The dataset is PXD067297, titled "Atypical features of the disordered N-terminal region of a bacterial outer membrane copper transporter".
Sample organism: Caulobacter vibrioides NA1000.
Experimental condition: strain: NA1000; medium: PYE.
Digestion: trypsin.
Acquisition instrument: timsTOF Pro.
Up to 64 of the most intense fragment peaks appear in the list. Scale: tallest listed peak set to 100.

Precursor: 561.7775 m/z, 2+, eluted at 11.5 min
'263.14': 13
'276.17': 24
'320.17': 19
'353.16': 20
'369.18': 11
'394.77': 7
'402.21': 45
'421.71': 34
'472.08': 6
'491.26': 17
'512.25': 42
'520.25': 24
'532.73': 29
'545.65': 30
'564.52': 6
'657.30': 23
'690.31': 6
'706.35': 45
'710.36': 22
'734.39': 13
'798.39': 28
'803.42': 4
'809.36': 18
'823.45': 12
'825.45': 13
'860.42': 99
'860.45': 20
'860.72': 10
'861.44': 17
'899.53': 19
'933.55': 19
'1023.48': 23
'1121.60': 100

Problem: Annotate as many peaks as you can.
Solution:
ion	m/z
y2	276.17
y4	491.26
y6	706.35
y7	803.42
y7^2+	402.21
y8	860.42
y9	1023.48
y9^2+	512.25
b2	263.14
b3	320.17
y8-H2O^2+	421.71

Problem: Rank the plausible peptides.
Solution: VYGPNTTNTR - 0.99

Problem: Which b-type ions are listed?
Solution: b2 and b3.